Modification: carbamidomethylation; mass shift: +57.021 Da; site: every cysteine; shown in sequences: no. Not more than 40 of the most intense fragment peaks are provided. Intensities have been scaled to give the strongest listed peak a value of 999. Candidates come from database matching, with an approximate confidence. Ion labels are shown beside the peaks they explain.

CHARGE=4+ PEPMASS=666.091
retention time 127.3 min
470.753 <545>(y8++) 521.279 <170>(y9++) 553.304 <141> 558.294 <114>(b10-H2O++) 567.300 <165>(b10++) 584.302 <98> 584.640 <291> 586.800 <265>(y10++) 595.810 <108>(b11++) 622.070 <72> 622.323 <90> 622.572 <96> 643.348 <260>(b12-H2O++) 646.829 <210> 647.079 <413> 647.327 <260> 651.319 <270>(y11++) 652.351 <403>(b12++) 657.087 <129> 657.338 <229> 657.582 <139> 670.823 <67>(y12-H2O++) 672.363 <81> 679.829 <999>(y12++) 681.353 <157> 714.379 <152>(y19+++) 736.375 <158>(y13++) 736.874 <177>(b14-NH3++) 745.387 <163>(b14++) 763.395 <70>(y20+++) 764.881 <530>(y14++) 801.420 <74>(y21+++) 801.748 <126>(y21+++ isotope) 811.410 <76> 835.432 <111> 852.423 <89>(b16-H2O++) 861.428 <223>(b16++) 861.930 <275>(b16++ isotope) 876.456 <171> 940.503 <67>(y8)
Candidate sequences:
#1 TGTNFTLRELGLGEMTPPHGTLYR: probable, 90%
Molecular formula: C117H185N33O36S | Calculated mass: 2660.3381 Da | Intensity explained: 66% | Backbone bonds with an ion: 10 of 23 | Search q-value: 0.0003 | From protein: Teneurin-4 (Tenm4, Q3UHK6) | Measured neutral mass: 2660.335 Da

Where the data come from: This sample is of Mus musculus origin. Synaptosomes/microsomes isolated by sucrose-gradient centrifugation, cross-linked with 1 mM DSSO, reduced, alkylated, Lys-C/trypsin digested, SCX fractionated; C18 reversed-phase LC on Orbitrap with CID-MS2-MS3-ETD-MS2 acquisition. Experimental condition: run type: fraction series; strain: C57BL/6; material: hippocampus; extract: synaptosome fraction; treatment: DSSO cross-linking; fraction: SCX fraction 18. Digestion of the proteins employed trypsin. Spectra from LTQ Orbitrap Elite, fragmentation method CID.